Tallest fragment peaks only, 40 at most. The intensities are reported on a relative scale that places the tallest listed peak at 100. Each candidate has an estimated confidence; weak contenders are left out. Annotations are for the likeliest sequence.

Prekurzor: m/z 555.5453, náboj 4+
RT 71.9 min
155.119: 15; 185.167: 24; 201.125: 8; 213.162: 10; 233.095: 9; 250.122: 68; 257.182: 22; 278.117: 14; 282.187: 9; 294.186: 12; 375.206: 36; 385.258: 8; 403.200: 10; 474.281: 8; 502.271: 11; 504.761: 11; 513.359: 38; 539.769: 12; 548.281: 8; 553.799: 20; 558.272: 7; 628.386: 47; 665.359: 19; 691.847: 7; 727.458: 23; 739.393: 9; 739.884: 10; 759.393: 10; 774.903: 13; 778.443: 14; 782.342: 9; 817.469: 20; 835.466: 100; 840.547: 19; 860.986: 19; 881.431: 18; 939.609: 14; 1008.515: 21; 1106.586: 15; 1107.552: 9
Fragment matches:
  759.393 y6
  1106.586 y9 +PHI
  553.799 y9^2
  739.393 y12^2 +EEL
  774.903 y13^2 +A
  213.162 b2 +LV
  558.272 b5 +NAC(+57.02)
  185.167 a2
Peptide candidates:
  LVNAC(+57.02)LAEELPHIHAFEQK - 90%
Chemical formula: C99H155N27O29S
Precursor error: +14.2 ppm
Intensity explained: 14%
Cleavages seen: 6 of 18
Protein's organism: Homo sapiens
Neutral mass: 2218.152 Da
Stretches of unproven order: L1-V2, N3-C5, E8-L10, P11-I13, H14-K19

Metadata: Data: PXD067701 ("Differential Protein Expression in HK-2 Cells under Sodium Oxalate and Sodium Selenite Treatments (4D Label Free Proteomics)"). The sample material stems from Homo sapiens. Sample details: strain: HK-2; material: cells; treatment: sodium oxalate. Enzyme used for proteolysis: trypsin. Fragmentation was carried out by HCD, with Q Exactive as the instrument.